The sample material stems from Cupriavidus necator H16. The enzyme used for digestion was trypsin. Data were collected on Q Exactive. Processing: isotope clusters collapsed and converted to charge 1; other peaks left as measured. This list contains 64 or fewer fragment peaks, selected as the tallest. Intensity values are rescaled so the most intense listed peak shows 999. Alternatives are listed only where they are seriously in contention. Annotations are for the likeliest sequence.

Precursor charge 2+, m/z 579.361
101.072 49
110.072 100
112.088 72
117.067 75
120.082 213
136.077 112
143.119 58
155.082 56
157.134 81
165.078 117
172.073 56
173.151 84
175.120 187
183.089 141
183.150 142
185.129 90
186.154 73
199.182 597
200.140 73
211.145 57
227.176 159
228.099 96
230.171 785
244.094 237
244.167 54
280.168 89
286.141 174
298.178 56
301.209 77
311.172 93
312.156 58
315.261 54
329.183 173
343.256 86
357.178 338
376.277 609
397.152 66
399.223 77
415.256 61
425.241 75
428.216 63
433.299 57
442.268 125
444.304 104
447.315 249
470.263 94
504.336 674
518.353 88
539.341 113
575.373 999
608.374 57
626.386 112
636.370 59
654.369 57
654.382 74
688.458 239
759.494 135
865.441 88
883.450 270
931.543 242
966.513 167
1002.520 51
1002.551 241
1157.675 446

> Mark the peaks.
y4 = 575.373, whole tag = 230.171, y3 = 504.336, y1 = 376.277, a2 = 199.182, IGDA internal = 357.178, y2 = 447.315, y8 = 931.543, y5 = 688.458, GDA internal = 244.094, IGD internal = 286.141, b2 = 227.176, y6 = 759.494, a5 = 442.268, a7 = 626.386, b5 = 470.263, b4 = 399.223, b7 = 654.382, b7-H2O = 636.370

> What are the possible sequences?
IIGDAIAGAK(tmt) (99%)

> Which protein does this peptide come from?
ABC-type transporter, periplasmic component: HAAT family (livK1, Q0K8G3), residues 311 to 320.

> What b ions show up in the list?
b2, b4, b5 and b7.

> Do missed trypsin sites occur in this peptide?
The peptide contains none.

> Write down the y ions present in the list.
y1, y2, y3, y4, y5, y6 and y8.